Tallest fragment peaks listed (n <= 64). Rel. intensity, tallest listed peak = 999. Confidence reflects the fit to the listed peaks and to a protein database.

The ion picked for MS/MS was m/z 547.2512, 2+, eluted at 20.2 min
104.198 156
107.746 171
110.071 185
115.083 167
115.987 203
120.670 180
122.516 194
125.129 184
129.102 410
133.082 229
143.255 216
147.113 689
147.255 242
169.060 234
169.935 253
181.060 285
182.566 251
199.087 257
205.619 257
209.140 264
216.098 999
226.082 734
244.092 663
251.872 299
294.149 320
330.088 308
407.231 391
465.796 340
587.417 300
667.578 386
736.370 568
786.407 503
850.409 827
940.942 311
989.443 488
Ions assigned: 129.102 y1-18, 147.113 y1, 216.098 a2, 226.082 b2-18, 244.092 b2, 294.149 y2, 407.231 y3, 736.370 y6, 786.407 y7-64, 850.409 y7
Call: NENSNQLM(ox)K
Estimated confidence: confident, 99%
Share of listed intensity explained: 49% | Cleavages seen: 5 of 8 | Measured neutral mass: 1092.488 Da

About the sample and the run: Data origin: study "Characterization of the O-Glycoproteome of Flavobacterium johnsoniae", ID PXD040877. Source organism: Flavobacterium johnsoniae UW101. Digestion protease: trypsin. The instrument in this experiment was Orbitrap Fusion Lumos.